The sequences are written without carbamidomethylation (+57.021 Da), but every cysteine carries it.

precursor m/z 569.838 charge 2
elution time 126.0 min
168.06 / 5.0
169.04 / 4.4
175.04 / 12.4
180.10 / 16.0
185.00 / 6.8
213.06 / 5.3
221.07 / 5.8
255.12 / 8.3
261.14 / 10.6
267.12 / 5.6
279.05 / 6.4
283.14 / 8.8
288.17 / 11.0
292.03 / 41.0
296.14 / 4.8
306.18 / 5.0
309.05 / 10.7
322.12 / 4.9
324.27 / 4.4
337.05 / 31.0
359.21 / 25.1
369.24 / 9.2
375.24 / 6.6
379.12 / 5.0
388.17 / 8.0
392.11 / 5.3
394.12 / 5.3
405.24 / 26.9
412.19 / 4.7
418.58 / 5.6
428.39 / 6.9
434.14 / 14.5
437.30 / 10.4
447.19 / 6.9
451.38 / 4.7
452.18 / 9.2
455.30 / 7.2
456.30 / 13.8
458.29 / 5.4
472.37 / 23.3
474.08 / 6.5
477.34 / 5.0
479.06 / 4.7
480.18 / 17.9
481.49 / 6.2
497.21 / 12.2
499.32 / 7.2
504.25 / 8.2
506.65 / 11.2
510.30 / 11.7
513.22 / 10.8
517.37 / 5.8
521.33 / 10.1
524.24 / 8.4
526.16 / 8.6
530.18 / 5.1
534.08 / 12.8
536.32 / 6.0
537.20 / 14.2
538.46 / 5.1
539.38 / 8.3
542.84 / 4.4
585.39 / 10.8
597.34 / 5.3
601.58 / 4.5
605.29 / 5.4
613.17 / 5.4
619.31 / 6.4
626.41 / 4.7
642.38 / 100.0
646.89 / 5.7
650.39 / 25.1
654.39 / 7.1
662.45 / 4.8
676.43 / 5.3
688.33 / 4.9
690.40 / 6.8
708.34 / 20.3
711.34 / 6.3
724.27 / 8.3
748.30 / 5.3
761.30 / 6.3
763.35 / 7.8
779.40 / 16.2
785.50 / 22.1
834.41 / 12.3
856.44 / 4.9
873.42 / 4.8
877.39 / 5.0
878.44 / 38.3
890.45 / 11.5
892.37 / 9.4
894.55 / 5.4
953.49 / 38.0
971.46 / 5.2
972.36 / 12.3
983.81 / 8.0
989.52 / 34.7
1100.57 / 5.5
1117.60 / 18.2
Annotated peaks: y6 642.38 | y9 953.49 | b4-NH3 337.05 | b7-NH3 650.39 | y3 359.21 | y4 472.37 | y7 785.50 | b5-NH3 480.18 | b6-NH3 537.20 | y1 175.04 | b9-NH3 834.41 | b5 497.21 | y2 288.17 | y5 585.39 | b3 283.14 | a3 255.12 | b8-NH3 763.35 | y4-NH3 455.30 | b6-H2O 536.32 | b2-H2O 168.06 | y8 856.44
Match: QGPAE[Methyl]GLLAIR
Confidence in the match: 90%
Alternatives: -
Formula: C50H87N15O15; Intensity explained: 36%; Bonds covered: 9 of 10; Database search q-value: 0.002; Neutral mass: 1137.661 Da; Residues the ladder does not order: Q1-G2

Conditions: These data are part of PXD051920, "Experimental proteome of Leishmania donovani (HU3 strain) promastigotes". Sample source (organism): Leishmania donovani. Recorded for this sample: strain: HU3; material: promastigote cells; time: mid-logarithmic growth phase; medium: RPMI with 10% fetal bovine serum and hemin. Proteins were proteolysed with trypsin. What were the spectra measured on? LTQ Orbitrap Velos. Fragments were measured at unit resolution, so match them within 0.5 m/z.